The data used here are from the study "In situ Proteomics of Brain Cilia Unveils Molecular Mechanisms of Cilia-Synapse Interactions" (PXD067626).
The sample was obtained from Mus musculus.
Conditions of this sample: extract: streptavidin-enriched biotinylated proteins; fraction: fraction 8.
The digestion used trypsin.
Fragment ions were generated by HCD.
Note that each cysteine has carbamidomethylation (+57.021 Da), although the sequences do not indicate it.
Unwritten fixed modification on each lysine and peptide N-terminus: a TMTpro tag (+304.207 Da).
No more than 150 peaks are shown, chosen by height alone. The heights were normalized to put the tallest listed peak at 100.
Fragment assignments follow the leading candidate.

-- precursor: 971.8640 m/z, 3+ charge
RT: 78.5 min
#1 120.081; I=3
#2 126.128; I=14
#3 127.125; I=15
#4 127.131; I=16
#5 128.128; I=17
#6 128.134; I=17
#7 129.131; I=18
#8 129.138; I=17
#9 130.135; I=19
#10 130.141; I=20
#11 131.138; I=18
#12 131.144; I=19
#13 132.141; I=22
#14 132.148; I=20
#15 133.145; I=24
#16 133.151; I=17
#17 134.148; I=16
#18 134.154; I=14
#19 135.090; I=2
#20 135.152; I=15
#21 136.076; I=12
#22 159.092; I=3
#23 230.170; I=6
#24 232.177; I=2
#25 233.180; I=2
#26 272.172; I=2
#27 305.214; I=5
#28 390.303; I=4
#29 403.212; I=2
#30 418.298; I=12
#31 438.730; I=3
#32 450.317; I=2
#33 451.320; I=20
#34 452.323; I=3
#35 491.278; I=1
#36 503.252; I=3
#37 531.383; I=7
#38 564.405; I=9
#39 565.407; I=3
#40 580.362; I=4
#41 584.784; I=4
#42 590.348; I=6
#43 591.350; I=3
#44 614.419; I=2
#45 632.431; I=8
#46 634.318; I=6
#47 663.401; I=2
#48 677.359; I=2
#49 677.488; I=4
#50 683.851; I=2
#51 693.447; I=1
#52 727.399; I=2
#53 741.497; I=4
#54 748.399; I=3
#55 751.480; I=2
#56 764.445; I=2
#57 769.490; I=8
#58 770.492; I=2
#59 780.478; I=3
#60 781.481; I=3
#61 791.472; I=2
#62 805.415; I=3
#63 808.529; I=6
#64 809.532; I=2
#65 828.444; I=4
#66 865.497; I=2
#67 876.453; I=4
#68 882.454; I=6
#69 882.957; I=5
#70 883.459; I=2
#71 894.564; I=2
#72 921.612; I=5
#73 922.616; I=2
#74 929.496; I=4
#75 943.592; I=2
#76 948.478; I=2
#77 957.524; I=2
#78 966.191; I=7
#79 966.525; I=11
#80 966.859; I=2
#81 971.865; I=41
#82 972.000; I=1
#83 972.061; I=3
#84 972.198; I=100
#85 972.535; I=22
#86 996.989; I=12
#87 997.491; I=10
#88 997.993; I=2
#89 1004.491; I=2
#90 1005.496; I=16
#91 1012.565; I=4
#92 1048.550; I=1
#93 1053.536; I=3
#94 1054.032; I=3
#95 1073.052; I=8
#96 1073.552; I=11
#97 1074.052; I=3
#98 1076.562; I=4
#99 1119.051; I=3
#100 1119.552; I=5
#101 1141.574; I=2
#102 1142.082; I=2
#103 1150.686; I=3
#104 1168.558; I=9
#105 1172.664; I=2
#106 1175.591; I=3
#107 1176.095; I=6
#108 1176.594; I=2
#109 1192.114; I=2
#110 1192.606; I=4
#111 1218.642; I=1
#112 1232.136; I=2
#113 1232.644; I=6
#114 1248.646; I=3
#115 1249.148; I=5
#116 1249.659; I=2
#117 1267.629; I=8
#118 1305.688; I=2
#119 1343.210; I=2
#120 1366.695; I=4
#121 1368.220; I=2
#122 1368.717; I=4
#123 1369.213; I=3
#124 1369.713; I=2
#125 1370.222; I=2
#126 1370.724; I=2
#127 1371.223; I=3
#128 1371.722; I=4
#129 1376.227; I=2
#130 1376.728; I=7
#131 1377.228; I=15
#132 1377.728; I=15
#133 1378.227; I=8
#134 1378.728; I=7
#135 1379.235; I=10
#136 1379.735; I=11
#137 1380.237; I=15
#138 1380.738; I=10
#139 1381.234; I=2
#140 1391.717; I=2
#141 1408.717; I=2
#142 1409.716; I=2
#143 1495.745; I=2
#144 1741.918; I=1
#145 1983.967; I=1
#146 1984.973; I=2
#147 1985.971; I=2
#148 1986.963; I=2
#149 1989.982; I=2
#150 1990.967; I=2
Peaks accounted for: precursor+++ iso1 972.198, precursor+++ 971.865, reporter 133.145, precursor+++ iso2 972.535, reporter 132.141, reporter 132.148, y1 451.320, reporter 130.141, reporter 130.135, reporter 131.144, reporter 129.131, reporter 131.138, reporter 128.134, reporter 133.151, reporter 129.138, reporter 128.128, reporter 127.131, reporter 134.148, reporter 135.152, reporter 127.125, reporter 134.154, reporter 126.128, b15++ 996.989, b1 418.298, y16++ iso1 1073.552, precursor-NH3+++ iso1 966.525, b15++ iso1 997.491, y2 564.405, b4 769.490, y16++ 1073.052, b3 632.431, precursor-NH3+++ 966.191, b2 531.383, b18++ iso1 1176.095, y4 808.529, b17++ iso1 1119.552, y5 921.612, y19++ iso1 1249.148, intact tag 305.214, a1 390.303, y3 677.488, a4 741.497, y18++ iso1 1192.606, b16++ iso1 1054.032, b17++ 1119.051, y2 iso1 565.407, y1 iso1 452.323, Imm-F 120.081, b18++ 1175.591, y19++ 1248.646, b16++ 1053.536, b11-H2O++ 748.399, y16++ iso2 1074.052, y19++ iso2 1249.659, b4 iso1 770.492, y17++ iso1 1142.082, y7 1172.664, y18++ 1192.114, precursor-NH3+++ iso2 966.859, y17++ 1141.574, b3-H2O 614.419, b4-H2O 751.480, b15++ iso2 997.993, y5 iso1 922.616, y4 iso1 809.532, b19++ 1232.136, b18++ iso2 1176.594, b13 1741.918
Putative peptide: IITHPNFNGNTLDNDIMLIK plus a sodium ion in place of a proton (+21.982 Da), site not determined 90%
From protein: Trypsin (P00761) | Species: Sus scrofa